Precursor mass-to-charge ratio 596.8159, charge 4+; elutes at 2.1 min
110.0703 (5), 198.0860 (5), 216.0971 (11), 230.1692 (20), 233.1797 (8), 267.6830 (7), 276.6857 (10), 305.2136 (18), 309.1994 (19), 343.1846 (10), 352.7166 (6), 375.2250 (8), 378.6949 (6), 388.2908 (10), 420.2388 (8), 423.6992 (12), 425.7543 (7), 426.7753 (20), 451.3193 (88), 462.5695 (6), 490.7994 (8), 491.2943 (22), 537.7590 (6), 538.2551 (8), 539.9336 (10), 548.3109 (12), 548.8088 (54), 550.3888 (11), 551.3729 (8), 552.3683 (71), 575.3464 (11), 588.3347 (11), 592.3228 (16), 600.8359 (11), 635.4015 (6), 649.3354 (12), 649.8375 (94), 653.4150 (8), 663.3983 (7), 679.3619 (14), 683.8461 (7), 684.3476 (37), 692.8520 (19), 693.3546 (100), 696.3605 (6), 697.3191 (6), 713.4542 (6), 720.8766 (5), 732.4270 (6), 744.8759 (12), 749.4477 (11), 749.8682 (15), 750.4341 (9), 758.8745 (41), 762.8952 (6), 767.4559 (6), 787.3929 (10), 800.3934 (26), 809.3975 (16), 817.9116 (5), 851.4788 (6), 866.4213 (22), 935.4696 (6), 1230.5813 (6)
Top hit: [TMTpro]-DK[TMTpro]EDSDSMTNTTK[TMTpro]
Match probability: 99%
Mods: a TMTpro tag on the N-terminus, a TMTpro tag on K2 and a TMTpro tag on K13
Precursor mass error: -0.6 ppm
Matched intensity: 69%
Bonds covered: 12 of 12
Protein: Protein AHNAK2 (AHNAK2, Q8IVF2)
Location: 635-647
Species: Homo sapiens
Observed mass: 2383.234 Da
Order taken from the database: none
Peak annotations: 451.3193 = y1, 552.3683 = y2, 276.6857 = y2(2+), 653.4150 = y3, 767.4559 = y4, 420.2388 = b1, 426.7753 = b2(2+), 491.2943 = b3(2+), 548.8088 = b4(2+), 592.3228 = b5(2+), 649.8375 = b6(2+), 693.3546 = b7(2+), 758.8745 = b8(2+), 809.3975 = b9(2+), 866.4213 = b10(2+), 267.6830 = y2-H2O(2+), 635.4015 = y3-H2O, 749.4477 = y4-H2O, 750.4341 = y4-NH3, 375.2250 = y4-H2O(2+), 851.4788 = y5-NH3, 425.7543 = y5-H2O(2+), 684.3476 = b7-H2O(2+), 749.8682 = b8-H2O(2+), 800.3934 = b9-H2O(2+), 198.0860 = int. TN-H2O, 216.0971 = int. TN, 305.2136 = whole tag

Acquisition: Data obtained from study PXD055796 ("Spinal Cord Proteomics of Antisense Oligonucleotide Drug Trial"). The sample comes from Homo sapiens. Experimental condition: run type: fraction series; material: spinal cord tissue; extract: high-pH reversed-phase peptide fraction; fraction: 62. Digestion was done with trypsin. MS2 spectra: HCD, acquired on Orbitrap Astral.